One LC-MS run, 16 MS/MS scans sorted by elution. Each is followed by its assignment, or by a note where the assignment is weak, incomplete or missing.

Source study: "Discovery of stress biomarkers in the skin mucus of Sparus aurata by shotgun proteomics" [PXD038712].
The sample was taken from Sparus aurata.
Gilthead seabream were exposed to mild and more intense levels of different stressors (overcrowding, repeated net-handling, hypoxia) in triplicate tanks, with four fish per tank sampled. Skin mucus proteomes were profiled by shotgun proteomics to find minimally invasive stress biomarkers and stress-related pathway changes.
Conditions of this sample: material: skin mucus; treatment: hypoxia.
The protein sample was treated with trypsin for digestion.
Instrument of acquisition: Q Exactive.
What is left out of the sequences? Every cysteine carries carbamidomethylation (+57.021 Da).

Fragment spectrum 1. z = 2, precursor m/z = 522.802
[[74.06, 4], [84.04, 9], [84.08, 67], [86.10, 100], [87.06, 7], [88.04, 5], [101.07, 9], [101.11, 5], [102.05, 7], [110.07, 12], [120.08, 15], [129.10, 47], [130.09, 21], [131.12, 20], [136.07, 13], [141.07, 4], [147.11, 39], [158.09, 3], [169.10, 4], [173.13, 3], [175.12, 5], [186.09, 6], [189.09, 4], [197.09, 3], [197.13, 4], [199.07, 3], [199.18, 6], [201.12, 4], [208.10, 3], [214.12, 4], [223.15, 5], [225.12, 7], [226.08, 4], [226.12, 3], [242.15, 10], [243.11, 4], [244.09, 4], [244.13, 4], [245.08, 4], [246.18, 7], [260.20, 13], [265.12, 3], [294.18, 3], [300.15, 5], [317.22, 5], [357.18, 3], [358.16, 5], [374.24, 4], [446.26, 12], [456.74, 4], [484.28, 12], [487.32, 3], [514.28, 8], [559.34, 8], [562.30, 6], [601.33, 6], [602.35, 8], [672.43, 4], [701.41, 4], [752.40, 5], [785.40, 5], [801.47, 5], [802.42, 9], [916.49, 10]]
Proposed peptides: {"KDELIGEIK": "99%"}
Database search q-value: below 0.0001
Species: Sparus aurata
What each peak is: 86.10 immonium L/I, 84.08 immonium K-NH3, 129.10 y1-H2O, 147.11 y1, 130.09 y1-NH3, 260.20 y2, 446.26 y4, 916.49 y8, 84.04 immonium E-H2O, 559.34 y5, 514.28 p-NH3++, 102.05 immonium E, 88.04 immonium D, 785.40 b7, 300.15 IGE internal, 801.47 y7, 101.11 a1, 358.16 DEL internal, 672.43 y6, 244.13 b2, 226.12 b2-H2O

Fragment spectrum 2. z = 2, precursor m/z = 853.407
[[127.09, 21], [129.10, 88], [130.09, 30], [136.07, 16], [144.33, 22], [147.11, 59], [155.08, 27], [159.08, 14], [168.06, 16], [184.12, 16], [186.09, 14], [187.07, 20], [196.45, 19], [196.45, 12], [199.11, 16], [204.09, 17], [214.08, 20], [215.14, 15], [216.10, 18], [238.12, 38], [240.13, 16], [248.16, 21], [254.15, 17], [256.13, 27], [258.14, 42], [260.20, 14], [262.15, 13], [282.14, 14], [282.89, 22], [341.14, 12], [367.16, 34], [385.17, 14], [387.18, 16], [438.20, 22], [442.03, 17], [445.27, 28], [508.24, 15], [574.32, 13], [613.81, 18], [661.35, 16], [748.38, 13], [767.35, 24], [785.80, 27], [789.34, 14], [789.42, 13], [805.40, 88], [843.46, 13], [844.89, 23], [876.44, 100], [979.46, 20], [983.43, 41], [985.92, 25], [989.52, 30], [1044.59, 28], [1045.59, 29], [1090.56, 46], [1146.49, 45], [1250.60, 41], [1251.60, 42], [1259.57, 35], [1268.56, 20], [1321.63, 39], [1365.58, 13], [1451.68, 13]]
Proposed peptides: {"GPTEACTIAGSSEGQLK": "99%"}
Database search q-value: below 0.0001
Species: Sparus aurata
What each peak is: 876.44 y9, 805.40 y8, 129.10 y1-H2O, 147.11 y1, 1090.56 y11, 1251.60 y12 isotope, 1250.60 y12, 1321.63 y13, 238.12 b3-H2O, 367.16 b4-H2O, 989.52 y10, 130.09 y1-NH3, 445.27 y4, 256.13 b3, 155.08 b2, 767.35 y15-H2O++, 844.89 p-NH3++, 438.20 b5-H2O, 127.09 a2, 187.07 EG internal, 216.10 AGS internal, 661.35 y6, 199.11 PT internal, 215.14 TI internal, 385.17 b4, 159.08 EG-CO internal, 186.09 GQ internal, 260.20 y2, 748.38 y7, 574.32 y5
Looks chimeric with: GSSSQLYSESATTMEK [z=2] - 508.24 y4, 983.43 y9, 1146.49 y10, 1259.57 y11

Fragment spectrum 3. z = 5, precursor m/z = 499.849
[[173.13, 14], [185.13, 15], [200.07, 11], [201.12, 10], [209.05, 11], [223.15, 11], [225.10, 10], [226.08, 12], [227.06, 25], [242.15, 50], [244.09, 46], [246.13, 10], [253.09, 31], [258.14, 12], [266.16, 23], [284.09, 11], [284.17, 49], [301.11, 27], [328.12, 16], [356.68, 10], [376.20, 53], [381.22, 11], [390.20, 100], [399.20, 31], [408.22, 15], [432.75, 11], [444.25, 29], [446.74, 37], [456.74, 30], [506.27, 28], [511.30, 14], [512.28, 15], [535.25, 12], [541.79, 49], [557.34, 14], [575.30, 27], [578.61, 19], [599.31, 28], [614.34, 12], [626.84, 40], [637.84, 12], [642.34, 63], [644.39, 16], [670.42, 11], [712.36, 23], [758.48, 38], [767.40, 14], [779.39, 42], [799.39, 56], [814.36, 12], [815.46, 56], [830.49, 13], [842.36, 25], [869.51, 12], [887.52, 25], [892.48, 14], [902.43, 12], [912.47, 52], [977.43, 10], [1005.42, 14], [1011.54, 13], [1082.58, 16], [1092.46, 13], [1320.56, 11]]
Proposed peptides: {"GRPVTMHIPDEQRESYSIDHK": "90%"}
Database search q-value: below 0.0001
Species: Sparus aurata
What each peak is: 390.20 b7++, 642.34 b6, 284.17 y2, 779.39 b7, 446.74 b8++, 399.20 y3, 599.31 y5, 266.16 y2-H2O, 578.61 b15+++, 512.28 y4, 511.30 b5, 892.48 b8, 535.25 y13+++, 614.34 a6
Looks chimeric with: DQGIAVLSHGELEK [z=3] - 244.09 b2, 301.11 b3, 575.30 y5, 712.36 y6, 799.39 y7, 912.47 y8, 1011.54 y9, 1082.58 y10

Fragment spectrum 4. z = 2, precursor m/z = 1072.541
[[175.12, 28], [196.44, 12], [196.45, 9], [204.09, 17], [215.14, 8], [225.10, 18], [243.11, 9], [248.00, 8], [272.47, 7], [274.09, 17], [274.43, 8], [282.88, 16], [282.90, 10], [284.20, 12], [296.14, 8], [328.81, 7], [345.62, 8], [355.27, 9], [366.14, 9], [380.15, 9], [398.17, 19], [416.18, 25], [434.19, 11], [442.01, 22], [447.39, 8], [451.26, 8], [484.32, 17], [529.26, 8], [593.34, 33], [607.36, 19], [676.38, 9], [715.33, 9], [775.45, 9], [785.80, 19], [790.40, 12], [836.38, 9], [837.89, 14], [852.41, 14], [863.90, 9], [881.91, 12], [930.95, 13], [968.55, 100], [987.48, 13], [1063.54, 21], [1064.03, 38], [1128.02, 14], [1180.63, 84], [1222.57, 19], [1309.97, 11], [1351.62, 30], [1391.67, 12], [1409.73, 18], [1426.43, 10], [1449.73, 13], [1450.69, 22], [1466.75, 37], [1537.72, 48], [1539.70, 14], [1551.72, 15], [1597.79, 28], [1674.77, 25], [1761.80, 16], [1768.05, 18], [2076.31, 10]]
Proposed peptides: {"LGLVSHSVEQNQSGDAAYLR": "99%"}
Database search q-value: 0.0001
Species: Sparus aurata
What each peak is: 1537.72 y14, 1064.03 p-NH3++, 593.34 y5, 1351.62 y12, 175.12 y1, 1674.77 y15, 1450.69 y13, 1063.54 p-H2O++, 1222.57 y11, 607.36 b6, 1761.80 y16, 1551.72 b15, 837.89 y15++, 852.41 y8, 930.95 y17++, 987.48 y18++, 284.20 b3, 775.45 b8-H2O, 676.38 b7-H2O, 451.26 y3

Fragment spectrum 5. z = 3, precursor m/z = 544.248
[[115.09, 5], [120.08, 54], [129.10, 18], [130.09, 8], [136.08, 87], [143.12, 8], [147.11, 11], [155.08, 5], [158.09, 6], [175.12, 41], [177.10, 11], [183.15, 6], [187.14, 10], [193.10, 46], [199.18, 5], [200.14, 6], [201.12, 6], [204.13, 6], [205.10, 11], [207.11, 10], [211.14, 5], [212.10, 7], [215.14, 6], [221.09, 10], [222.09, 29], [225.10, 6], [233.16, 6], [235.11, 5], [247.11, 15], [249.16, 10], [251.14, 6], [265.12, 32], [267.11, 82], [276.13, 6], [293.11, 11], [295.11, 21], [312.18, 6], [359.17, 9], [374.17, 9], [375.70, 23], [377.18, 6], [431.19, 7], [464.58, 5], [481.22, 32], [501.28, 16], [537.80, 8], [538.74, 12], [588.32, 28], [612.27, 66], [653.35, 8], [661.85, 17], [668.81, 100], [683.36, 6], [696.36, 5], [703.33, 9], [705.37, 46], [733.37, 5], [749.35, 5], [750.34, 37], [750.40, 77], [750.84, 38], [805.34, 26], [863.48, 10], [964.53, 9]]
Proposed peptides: {"MYIFDRPGMCGQR": "99%"}
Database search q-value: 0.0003
Species: Sparus aurata
What each peak is: 668.81 y11++, 136.08 immonium Y, 267.11 a2, 612.27 y10++, 120.08 immonium F, 175.12 y1, 750.84 y12++ isotope, 750.34 y12++, 481.22 y8++, 805.34 y7, 295.11 b2, 538.74 y9++, 158.09 y1-NH3, 155.08 PG internal
Looks chimeric with: EYVGFATLPNQVHR [z=3] - 293.11 b2, 312.18 y2, 653.35 y5, 750.40 y6, 863.48 y7, 964.53 y8

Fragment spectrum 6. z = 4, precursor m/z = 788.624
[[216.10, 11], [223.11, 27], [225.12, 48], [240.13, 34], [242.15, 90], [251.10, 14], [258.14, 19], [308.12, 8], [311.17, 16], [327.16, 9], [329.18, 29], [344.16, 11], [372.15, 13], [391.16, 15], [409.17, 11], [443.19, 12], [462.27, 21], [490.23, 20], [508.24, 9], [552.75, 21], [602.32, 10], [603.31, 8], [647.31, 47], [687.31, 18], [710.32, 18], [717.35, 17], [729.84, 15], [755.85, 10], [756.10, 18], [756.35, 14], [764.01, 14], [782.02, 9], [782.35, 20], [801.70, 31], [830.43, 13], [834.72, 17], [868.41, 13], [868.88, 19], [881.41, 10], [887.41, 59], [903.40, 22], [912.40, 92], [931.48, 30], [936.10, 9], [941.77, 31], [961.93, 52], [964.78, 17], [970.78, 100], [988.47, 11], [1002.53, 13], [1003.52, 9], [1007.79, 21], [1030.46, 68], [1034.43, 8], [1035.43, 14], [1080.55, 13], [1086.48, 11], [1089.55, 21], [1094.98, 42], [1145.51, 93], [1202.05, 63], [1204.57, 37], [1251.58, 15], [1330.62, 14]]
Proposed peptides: {"LQSYGTVLTEHVSSTELSDRGEDASAAGDR": "99%"}
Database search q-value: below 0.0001
Species: Sparus aurata
What each peak is: 970.78 y28+++, 1145.51 y22++, 912.40 y18++, 242.15 b2, 1030.46 y20++, 1202.05 y23++, 887.41 y26+++, 961.93 y19++, 225.12 b2-NH3, 647.31 y7, 1094.98 y21++, 240.13 GTV-H2O internal, 941.77 y27+++, 801.70 y23+++, 329.18 b3, 223.11 SY-CO internal, 903.40 y18-H2O++, 552.75 y11++, 258.14 GTV internal, 868.88 y17++, 687.31 y20+++, 710.32 y14++, 834.72 y24+++, 311.17 b3-H2O, 1251.58 y24++, 764.01 y22+++, 251.10 SY internal, 1330.62 y26++, 868.41 y25+++, 216.10 QS internal, 409.17 SYGT internal, 1086.48 y11-H2O, 308.12 SYG internal

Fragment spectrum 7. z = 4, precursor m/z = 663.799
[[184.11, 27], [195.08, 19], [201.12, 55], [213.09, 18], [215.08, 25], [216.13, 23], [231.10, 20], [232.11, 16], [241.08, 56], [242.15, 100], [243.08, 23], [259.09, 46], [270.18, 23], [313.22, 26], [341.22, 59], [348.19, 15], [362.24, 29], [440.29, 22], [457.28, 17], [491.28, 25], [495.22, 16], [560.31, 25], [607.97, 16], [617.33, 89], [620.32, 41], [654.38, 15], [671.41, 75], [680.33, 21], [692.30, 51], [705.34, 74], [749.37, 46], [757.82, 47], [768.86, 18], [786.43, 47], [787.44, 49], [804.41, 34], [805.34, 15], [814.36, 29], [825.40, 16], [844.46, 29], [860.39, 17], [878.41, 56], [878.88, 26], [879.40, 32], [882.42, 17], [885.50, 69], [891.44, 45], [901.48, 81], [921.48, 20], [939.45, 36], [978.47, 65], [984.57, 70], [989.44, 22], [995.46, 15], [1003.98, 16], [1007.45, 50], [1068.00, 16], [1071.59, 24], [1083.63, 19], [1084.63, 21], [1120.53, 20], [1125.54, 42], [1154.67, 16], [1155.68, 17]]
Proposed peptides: {"QMEEEQNNLREMLEEEEESKK": "99%"}
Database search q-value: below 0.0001
Species: Sparus aurata
What each peak is: 878.41 y7, 692.30 b11-H2O++, 1007.45 y8, 757.82 b12-H2O++, 749.37 y6, 620.32 y5, 939.45 y15++, 362.24 y3, 814.36 b13-H2O++, 878.88 b14-H2O++, 491.28 y4, 243.08 b2-NH3, 989.44 y8-H2O, 1120.53 y9, 768.86 y12++, 860.39 y7-H2O, 882.42 y14++, 495.22 y8-H2O++, 1068.00 y17++, 232.11 a2, 825.40 y13++

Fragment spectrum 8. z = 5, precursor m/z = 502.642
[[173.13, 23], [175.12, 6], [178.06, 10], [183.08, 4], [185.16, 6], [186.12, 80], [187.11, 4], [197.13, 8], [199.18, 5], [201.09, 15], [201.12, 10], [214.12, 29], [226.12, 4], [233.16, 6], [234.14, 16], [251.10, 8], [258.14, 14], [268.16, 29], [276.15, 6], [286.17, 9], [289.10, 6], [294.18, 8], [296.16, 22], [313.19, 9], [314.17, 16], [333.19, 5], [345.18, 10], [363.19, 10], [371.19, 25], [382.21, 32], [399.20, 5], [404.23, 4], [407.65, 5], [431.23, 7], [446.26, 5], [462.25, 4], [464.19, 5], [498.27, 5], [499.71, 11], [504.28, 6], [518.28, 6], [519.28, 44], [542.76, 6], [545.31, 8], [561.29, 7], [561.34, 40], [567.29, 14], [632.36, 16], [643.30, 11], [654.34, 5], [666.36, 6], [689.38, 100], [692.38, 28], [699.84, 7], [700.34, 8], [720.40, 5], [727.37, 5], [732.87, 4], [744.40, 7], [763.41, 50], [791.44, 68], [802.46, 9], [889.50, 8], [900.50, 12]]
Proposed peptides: {"CQEMGAHLAILSNKEEHDAVEK": "90%"}
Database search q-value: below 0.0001
Species: Sparus aurata
What each peak is: 258.14 y2-H2O, 499.71 b9++, 643.30 y11++, 700.34 y12++ isotope, 699.84 y12++, 561.29 y5, 276.15 y2, 542.76 y9++, 289.10 b2, 407.65 b7++, 446.26 y4, 654.34 y18+++, 464.19 b8++

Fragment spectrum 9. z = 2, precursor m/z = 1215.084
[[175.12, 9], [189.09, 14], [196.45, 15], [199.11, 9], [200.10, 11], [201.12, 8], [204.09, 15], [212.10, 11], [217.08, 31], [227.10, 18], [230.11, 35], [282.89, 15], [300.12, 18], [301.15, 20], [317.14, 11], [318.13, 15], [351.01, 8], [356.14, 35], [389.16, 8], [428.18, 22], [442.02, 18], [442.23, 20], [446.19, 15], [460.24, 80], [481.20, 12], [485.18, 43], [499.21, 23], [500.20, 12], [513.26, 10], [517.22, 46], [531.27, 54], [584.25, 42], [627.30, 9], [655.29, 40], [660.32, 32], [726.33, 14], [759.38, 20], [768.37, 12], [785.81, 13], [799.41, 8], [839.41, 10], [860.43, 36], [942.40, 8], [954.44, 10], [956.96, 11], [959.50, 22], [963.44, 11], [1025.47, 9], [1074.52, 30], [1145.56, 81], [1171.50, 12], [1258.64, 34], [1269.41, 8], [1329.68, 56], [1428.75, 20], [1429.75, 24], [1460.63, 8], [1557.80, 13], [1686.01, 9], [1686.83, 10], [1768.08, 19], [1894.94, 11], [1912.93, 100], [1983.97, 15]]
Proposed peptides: {"SETQAPEEEVAIADVTVEAPTDK": "99%"}
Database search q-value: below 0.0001
Species: Sparus aurata
What each peak is: 1912.93 y18, 1145.56 y11, 460.24 y4, 1329.68 y13, 531.27 y5, 517.22 b5, 485.18 PEEE internal, 584.25 PEEEV internal, 655.29 PEEEVA internal, 860.43 y8, 230.11 TQ internal, 356.14 PEE internal, 1258.64 y12, 660.32 y6, 217.08 b2, 1074.52 y10, 1429.75 y14 isotope, 499.21 b5-H2O, 959.50 y9, 428.18 b4-H2O, 759.38 y7, 301.15 TQA internal, 1428.75 y14, 442.23 y4-H2O, 300.12 b3-H2O, 227.10 PE internal, 318.13 b3, 1983.97 y19, 446.19 b4, 189.09 a2, 1557.80 y15, 500.20 b5-NH3, 1171.50 b11, 212.10 TQ-H2O internal, 956.96 y18++, 200.10 QA internal, 1686.83 y16, 513.26 y5-H2O, 199.11 PT internal, 201.12 VT internal

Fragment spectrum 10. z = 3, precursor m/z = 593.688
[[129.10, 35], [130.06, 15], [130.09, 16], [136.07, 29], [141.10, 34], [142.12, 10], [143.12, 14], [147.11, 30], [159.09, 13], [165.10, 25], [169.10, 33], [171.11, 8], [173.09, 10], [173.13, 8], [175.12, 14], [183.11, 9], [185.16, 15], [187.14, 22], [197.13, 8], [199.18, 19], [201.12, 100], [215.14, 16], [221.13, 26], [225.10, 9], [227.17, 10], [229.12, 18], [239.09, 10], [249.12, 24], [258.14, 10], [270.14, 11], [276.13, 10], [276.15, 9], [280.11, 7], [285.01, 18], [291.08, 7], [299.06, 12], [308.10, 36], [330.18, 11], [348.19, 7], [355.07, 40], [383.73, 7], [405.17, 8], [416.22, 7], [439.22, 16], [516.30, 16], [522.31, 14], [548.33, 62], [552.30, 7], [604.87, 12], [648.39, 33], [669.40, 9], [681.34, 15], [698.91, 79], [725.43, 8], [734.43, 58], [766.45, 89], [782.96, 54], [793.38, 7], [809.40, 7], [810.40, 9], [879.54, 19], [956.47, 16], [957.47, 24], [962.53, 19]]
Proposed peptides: {"LTPATSLPSLLLRPSGR": "99%"}
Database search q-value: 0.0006
Species: Sparus aurata
What each peak is: 698.91 y13++, 548.33 y10++, 734.43 y14++, 782.96 y15++, 648.39 y12++, 187.14 a2, 215.14 b2, 175.12 y1, 522.31 y15+++, 604.87 y11++, 270.14 TPA internal, 197.13 b2-H2O, 725.43 y14-H2O++, 416.22 y4

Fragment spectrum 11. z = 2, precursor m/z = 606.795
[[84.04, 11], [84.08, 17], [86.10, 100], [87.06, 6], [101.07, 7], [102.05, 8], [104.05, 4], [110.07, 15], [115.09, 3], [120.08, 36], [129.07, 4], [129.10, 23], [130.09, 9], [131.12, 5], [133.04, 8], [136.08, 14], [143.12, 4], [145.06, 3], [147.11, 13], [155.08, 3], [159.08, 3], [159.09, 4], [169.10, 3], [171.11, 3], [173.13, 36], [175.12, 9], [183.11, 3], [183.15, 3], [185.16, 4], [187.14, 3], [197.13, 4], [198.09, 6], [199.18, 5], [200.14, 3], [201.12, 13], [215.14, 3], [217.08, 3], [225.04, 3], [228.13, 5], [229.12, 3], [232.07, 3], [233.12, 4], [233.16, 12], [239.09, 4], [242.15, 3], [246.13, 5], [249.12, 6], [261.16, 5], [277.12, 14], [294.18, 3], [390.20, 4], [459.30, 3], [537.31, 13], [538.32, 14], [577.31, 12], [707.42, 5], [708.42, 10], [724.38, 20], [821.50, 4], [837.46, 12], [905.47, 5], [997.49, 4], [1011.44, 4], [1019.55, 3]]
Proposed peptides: {"GSACLFSALMR": "99%"}
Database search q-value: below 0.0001
Species: Sparus aurata
What each peak is: 86.10 immonium L/I, 120.08 immonium F, 724.38 y6, 577.31 y5, 837.46 y7, 175.12 y1, 133.04 immonium C(cam), 198.09 b3-H2O, 997.49 y8, 104.05 immonium M, 145.06 b2

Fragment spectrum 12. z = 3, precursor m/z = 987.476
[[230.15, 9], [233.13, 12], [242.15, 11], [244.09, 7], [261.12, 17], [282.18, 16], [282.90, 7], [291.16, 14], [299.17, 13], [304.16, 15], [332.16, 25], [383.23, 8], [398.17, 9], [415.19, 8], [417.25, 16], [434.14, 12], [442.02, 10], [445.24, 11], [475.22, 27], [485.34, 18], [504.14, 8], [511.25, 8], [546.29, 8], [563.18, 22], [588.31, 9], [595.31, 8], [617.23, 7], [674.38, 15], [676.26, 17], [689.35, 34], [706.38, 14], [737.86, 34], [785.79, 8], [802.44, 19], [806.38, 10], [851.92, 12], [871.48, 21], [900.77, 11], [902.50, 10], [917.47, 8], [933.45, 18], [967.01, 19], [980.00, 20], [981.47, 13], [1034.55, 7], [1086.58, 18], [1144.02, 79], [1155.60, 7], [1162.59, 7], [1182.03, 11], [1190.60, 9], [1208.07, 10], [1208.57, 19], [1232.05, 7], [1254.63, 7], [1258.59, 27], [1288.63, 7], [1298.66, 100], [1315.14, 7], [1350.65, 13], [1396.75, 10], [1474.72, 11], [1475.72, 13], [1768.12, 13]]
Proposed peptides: {"YPALTKPENEDIDWGLLEGETREER": "90%"}
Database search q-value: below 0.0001
Species: Sparus aurata
What each peak is: 1144.02 y19++, 737.86 y12++, 1258.59 b11, 332.16 b3, 1208.57 y20++ isotope, 261.12 b2, 417.25 a4, 282.18 PAL internal, 304.16 y2, 674.38 b6, 1350.65 y23++, 981.47 p-H2O+++, 1475.72 y12 isotope, 851.92 y14++, 233.13 a2, 445.24 b4, 1474.72 y12, 900.77 y23+++, 1208.07 y20++, 383.23 PALT internal, 415.19 y3-H2O, 546.29 b5, 1315.14 y22++, 1288.63 y11

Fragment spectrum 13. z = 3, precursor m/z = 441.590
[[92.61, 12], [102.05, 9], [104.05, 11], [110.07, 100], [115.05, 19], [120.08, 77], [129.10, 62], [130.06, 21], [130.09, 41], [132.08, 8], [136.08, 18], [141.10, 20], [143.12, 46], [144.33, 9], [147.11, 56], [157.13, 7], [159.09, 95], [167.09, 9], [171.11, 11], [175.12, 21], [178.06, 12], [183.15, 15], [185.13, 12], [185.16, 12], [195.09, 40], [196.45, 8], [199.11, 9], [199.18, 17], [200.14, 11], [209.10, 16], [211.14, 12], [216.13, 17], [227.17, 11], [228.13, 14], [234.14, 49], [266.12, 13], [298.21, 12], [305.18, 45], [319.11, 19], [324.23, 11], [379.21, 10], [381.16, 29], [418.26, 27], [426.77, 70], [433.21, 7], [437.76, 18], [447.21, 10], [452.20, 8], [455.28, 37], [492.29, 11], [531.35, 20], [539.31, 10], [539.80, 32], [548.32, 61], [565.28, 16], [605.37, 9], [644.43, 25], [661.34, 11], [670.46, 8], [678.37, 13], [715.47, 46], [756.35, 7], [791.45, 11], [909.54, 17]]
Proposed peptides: {"GGLWGHALLLASK": "99%"}
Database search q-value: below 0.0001
Species: Sparus aurata
What each peak is: 110.07 immonium H, 159.09 immonium W, 426.77 y8++, 129.10 y1-H2O, 548.32 y10++, 147.11 y1, 234.14 y2, 143.12 GL-CO internal, 715.47 y7, 305.18 y3, 130.09 y1-NH3, 195.09 GH internal, 455.28 y9++, 539.80 y10-NH3++, 381.16 WGH internal, 418.26 y4, 644.43 y6, 531.35 y5, 115.05 b2, 216.13 y2-H2O, 909.54 y9, 199.18 LL-CO internal, 209.10 HA internal, 228.13 b3, 266.12 GHA internal, 185.13 AL internal, 298.21 ALL internal, 171.11 GL internal, 227.17 LL internal, 200.14 a3, 379.21 GHAL internal, 539.31 y10-H2O++, 167.09 GH-CO internal, 452.20 WGHA internal, 157.13 AL-CO internal

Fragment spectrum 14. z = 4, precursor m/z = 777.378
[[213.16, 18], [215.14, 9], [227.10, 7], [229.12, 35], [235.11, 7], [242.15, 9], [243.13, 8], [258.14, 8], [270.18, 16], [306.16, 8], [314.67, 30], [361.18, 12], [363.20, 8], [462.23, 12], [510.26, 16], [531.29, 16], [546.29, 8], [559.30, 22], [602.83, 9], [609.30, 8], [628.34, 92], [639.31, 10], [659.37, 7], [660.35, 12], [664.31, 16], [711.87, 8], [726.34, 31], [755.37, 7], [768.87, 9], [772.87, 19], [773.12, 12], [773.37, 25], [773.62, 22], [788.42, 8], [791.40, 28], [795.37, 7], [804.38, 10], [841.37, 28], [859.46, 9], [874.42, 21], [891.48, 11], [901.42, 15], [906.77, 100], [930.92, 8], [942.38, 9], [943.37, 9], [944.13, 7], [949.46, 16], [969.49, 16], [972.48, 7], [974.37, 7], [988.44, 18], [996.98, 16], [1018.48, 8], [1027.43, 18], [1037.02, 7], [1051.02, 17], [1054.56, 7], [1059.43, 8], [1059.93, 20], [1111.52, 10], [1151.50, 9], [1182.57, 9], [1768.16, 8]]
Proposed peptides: {"EMKPPFRPAVARPDDTFYFDSEFTSR": "90%"}
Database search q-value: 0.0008
Species: Sparus aurata
What each peak is: 906.77 y23+++, 726.34 y6, 841.37 y7, 773.37 p-NH3++++ isotope, 773.62 p-NH3++++ 2nd isotope, 874.42 y22+++, 772.87 p-H2O++++, 988.44 y8, 1051.02 b18-H2O++, 969.49 b17-H2O++, 949.46 y24+++, 510.26 y4, 773.12 p-NH3++++, 639.31 y5, 242.15 AVA internal, 1182.57 b20-NH3++, 1151.50 y9, 788.42 b14-NH3++, 363.20 y3, 235.11 b4-NH3++, 1054.56 b9

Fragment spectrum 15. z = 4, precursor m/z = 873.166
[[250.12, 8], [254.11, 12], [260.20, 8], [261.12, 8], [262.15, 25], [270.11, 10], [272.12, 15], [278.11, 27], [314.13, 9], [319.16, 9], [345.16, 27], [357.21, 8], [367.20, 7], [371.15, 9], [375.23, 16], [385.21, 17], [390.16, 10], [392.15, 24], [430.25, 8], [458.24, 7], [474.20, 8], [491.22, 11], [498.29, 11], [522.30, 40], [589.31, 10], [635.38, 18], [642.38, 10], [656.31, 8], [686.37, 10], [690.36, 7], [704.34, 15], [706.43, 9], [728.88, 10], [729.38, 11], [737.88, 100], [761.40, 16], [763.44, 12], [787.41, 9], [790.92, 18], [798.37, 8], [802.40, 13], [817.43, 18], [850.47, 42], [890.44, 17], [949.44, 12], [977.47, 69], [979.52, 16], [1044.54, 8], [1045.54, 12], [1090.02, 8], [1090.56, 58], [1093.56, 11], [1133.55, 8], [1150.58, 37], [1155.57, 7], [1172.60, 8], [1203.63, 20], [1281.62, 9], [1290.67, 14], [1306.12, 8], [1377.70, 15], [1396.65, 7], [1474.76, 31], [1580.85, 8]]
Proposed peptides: {"NYNVPYEPDAMVRPEVSPGEEADLIDVDLDK": "60%"}
What each peak is: 278.11 b2, 392.15 b3, 817.43 y7, 704.34 y6, 1045.54 y9, 491.22 b4, 589.31 y5, 250.12 a2, 474.20 b4-NH3, 357.21 y3-H2O

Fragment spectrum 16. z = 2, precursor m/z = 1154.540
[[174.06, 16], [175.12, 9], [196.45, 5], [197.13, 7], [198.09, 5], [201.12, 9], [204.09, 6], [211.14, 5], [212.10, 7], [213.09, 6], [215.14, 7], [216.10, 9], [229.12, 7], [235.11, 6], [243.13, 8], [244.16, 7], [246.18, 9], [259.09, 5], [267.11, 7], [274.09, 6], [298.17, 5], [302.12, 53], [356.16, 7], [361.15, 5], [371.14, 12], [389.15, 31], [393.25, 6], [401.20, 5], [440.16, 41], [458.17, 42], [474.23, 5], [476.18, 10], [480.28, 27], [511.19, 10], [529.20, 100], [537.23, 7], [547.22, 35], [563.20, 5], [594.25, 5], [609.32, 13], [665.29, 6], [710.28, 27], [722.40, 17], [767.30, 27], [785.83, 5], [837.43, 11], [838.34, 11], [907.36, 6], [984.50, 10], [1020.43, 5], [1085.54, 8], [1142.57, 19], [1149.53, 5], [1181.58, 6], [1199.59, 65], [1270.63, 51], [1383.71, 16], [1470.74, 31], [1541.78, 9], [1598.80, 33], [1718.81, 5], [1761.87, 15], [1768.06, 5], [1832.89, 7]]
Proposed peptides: {"(+42.01)-MQSSAYGASLAGGTFDLESFVK": "99%"}
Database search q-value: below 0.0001
Species: Sparus aurata
What each peak is: 529.20 b5-H2O, 1199.59 y11, 302.12 b2, 1270.63 y12, 458.17 b4-H2O, 547.22 b5, 1598.80 y16, 389.15 b3, 1470.74 y14, 767.30 b7, 710.28 b6, 480.28 y4, 1142.57 y10, 722.40 y6, 174.06 b1, 1383.71 y13, 1761.87 y17, 609.32 y5, 371.14 b3-H2O, 837.43 y7, 838.34 b8, 984.50 y8, 476.18 b4, 246.18 y2, 216.10 QS internal, 1541.78 y15, 201.12 SL internal, 1085.54 y9, 243.13 LE internal, 215.14 LE-CO internal, 1832.89 y18, 229.12 DL internal, 1181.58 y11-H2O, 907.36 b9-H2O, 393.25 y3, 235.11 AY internal, 198.09 QS-H2O internal, 361.15 a3, 1020.43 b10-H2O